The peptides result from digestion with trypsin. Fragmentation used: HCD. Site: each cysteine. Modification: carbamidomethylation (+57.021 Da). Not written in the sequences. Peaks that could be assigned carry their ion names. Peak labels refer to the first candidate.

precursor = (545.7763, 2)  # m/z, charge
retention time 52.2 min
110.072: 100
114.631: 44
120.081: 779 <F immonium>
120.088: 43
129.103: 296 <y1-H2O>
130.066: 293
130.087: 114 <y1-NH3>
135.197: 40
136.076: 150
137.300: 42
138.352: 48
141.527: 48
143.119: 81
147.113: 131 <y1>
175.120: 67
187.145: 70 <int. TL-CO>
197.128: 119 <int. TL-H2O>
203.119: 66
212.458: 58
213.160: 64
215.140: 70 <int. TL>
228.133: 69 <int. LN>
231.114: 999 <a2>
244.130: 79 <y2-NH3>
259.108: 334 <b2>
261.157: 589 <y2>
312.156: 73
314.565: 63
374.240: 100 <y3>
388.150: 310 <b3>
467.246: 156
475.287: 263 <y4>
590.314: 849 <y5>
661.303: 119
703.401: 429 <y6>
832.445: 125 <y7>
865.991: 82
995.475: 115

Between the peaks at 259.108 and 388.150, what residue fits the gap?
The spacing of 129.042 matches glutamate (E), whose residue mass is 129.043.

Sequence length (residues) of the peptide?
9 residues.

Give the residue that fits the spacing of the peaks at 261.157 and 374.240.
gap=113.083; residue=leucine or isoleucine (L/I); residue mass=113.084

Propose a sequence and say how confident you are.
(-17.03)-QFELDTLNK, 99%

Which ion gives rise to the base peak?
The peak at m/z 231.114 comes from a2, that is, the first 2 residues (QF), charge 1+, minus CO.

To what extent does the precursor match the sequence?
The expected m/z is 545.7744, making the error +3.5 ppm.

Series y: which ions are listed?
y1, y2, y3, y4, y5, y6 and y7.

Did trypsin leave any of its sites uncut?
Zero missed sites.